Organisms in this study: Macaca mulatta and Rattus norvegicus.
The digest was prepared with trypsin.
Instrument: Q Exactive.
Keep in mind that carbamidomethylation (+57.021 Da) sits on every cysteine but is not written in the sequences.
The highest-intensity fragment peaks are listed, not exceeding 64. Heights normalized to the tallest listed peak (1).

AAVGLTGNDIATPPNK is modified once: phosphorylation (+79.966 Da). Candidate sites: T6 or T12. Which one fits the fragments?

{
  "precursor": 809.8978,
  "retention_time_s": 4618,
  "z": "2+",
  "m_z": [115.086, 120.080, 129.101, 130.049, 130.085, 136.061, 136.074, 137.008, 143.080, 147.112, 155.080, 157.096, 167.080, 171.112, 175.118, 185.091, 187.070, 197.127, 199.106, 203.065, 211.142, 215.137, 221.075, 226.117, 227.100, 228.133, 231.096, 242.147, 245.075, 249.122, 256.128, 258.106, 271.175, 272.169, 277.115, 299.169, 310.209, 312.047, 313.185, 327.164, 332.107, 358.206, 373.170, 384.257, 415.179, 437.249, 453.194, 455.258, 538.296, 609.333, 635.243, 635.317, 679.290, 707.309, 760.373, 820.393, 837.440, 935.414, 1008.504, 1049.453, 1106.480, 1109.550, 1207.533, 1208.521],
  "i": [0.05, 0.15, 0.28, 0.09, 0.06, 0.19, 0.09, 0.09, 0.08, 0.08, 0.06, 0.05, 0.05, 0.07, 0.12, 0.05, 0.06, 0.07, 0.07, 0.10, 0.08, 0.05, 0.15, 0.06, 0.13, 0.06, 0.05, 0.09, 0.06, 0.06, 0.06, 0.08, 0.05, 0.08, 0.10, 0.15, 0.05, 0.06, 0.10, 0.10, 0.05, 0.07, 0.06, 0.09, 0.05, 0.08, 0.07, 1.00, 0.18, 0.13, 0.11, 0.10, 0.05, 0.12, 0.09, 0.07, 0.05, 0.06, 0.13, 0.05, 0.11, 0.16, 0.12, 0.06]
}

The site of modification is T12; the peptide is AAVGLTGNDIAT[Phospho]PPNK. T12 accounts for y6 at 707.309, y7 at 820.393 and y10 at 1106.480, which T6 cannot do.

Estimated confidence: high, 99%
Fragment matches:
| m/z | ion |
|---|---|
| 455.258 | y4 |
| 129.101 | y1-H2O |
| 538.296 | y5-H3PO4 |
| 1109.550 | y11-H3PO4 |
| 299.169 | b4 |
| 609.333 | y6-H3PO4 |
| 1008.504 | y10-H3PO4 |
| 707.309 | y6 |
| 1207.533 | y11 |
| 1106.480 | y10 |
| 242.147 | b3 |
| 143.080 | b2 |
| 147.112 | y1 |
| 437.249 | y4-H2O |
| 358.206 | y3 |
| 820.393 | y7 |
| 171.112 | int. AV |
| 197.127 | int. LT-H2O |
| 935.414 | y8 |
| 228.133 | int. AVG |
| 130.085 | y1-NH3 |
| 157.096 | int. VG |
| 115.086 | a2 |
| 271.175 | a4 |
| 215.137 | int. LT |
| 1049.453 | y9 |
| 837.440 | y8-H3PO4 |